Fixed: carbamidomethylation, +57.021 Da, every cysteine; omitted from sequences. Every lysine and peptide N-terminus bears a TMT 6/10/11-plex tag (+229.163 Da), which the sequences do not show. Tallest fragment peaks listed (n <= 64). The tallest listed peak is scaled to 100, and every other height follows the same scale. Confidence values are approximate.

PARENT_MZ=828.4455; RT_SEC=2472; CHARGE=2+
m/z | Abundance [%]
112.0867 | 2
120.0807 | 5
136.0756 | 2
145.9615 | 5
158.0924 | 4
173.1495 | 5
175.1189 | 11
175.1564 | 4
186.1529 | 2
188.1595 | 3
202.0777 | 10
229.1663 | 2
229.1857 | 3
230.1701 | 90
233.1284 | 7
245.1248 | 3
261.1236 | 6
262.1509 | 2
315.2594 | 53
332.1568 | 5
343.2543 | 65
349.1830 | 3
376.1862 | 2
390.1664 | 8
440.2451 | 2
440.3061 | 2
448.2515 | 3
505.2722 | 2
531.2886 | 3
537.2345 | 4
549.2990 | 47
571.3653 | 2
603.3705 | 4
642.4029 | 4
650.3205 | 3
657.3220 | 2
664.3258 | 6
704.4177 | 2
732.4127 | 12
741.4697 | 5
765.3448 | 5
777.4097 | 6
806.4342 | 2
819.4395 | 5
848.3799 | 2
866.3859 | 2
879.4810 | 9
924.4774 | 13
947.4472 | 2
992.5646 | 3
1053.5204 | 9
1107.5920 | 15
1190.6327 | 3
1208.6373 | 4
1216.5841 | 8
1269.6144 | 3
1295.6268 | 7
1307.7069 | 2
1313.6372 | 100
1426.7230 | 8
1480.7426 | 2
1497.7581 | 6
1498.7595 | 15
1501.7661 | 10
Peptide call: LPYEFLDTVSSR
Certainty: confident, 99%
Mods: only the fixed ones
Calculated mass: 1654.8769 Da
Explained intensity: 84%
Measured neutral mass: 1654.876 Da
Order not fixed by the main ion series: none
Explained peaks:
1313.64 y11+
230.17 whole tag
343.25 b1+
315.26 a1+
549.30 y5+
1107.59 b7+
924.48 y8+
732.41 b4+
175.12 y1+
879.48 b5+
1053.52 y9+
390.17 PYE internal
1216.58 y10+
1295.63 y11-H2O+
233.13 PY-CO internal
261.12 PY internal
777.41 y7+
664.33 y6+
332.16 y3-NH3+
120.08 imm(F)
765.34 PYEFLD internal
819.44 parent-H2O++
158.09 y1-NH3+
537.23 PYEF internal
603.37 b3+
1208.64 b8+
992.56 b6+
349.18 y3+
531.29 y5-H2O+
1190.63 b8-H2O+
245.12 y2-NH3+
650.32 PYEFL internal
448.25 y4+
657.32 y11++
440.31 b2+
262.15 y2+
136.08 imm(Y)
376.19 FLD internal
704.42 a4+
112.09 imm(R-NH3)
1307.71 b9+

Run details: Organism(s): Chryseobacterium sp. P567. Experimental condition: strain: WX1; material: cells; time: 24 h; medium: doxycycline degradation medium. Enzymatic digestion was performed using trypsin. MS2 spectra: HCD, acquired on Orbitrap Exploris 480.